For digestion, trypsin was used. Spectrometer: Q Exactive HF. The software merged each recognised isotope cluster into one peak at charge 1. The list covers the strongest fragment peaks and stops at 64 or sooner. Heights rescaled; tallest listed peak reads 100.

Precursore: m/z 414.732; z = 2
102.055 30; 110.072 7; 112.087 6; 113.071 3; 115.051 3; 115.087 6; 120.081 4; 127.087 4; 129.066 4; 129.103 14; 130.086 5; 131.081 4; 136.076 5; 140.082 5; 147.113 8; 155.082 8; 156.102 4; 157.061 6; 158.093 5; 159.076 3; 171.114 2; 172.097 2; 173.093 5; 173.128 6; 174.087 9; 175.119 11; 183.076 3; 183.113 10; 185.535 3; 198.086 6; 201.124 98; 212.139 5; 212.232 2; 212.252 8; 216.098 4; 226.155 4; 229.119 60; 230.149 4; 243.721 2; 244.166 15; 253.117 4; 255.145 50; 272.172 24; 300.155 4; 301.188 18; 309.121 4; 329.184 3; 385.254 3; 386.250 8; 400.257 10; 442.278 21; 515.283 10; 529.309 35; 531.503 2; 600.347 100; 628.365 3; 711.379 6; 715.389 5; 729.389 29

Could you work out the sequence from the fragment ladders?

A precursor at m/z 414.732 with charge 2+ means a neutral mass of 827.449 Da.

y ions in order from the C-terminus, measured from water plus a proton (19.018):
y1 175.119: +156.101 = R
y2 272.172: +97.053 = P
y3 385.254: +113.082 = L/I
y4 442.278: +57.024 = G
y5 529.309: +87.031 = S
y6 600.347: +71.038 = A
y7 729.389: +129.042 = E
Delta (MH+ - last y): 99.07 = V

b series, read from the N-terminus, starting from a proton (1.007):
b2 229.119: +228.112 = possibly D + L/I, or E + V, or M + P
b3 300.155: +71.036 = A

The peptide matched here is VEASGLPR; its mass is calculated as 827.450 Da. The steps do not tell L from I, so the letters chosen there are not shown by the ladders.

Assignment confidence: confident
Peaks accounted for:
- 102.06: imm E
- 112.09: imm R-NH3
- 131.08: internal AS-CO
- 158.09: y1-NH3+
- 159.08: internal AS
- 171.11: internal GL
- 175.12: y1+
- 198.09: internal ASG-H2O
- 201.12: a2+
- 216.10: internal ASG
- 229.12: b2+
- 255.15: y2-NH3+
- 272.17: y2+
- 300.16: b3+
- 329.18: internal ASGL
- 385.25: y3+
- 442.28: y4+
- 529.31: y5+
- 600.35: y6+
- 711.38: y7-H2O+
- 729.39: y7+